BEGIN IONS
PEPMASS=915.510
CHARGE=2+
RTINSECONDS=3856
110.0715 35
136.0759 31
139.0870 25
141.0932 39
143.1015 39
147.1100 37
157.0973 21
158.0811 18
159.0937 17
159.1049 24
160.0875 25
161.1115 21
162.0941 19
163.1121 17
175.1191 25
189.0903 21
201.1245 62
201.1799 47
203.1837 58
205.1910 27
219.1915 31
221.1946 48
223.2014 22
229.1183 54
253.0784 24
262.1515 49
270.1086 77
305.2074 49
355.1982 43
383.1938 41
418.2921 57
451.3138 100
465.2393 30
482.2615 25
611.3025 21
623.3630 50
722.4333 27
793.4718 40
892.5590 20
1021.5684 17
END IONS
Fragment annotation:
451.31  y(1)
270.11  internal-PGD
201.12  a(2)
229.12  b(2)
623.36  y(3)
383.19  internal-PGDI
793.47  y(5)
722.43  y(4)
482.26  b(5)
611.30  internal-PGDIVE
1021.57  y(7)
Likeliest peptide: DIVPGDIVEVAVGDK(+304.21) (very high, 98%)
Mods: an iTRAQ 8-plex tag on K15; Calculated monoisotopic mass: 1829.0089 Da; Share of listed intensity explained: 36%; Bonds covered: 7 of 14

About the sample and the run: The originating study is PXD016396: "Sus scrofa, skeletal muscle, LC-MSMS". Species of origin: Sus scrofa domesticus. Recorded for this sample: run type: fraction series; strain: Duroc x Landrace x Large White crossbred; material: longissimus dorsi skeletal muscle; multiplexed diets: control (1.31% lysine), lysine deficiency (0.83% lysine), lysine rescue, pooled reference; fraction: 8. Peptides were produced with trypsin as the protease. Spectra from Orbitrap Fusion, fragmentation method HCD.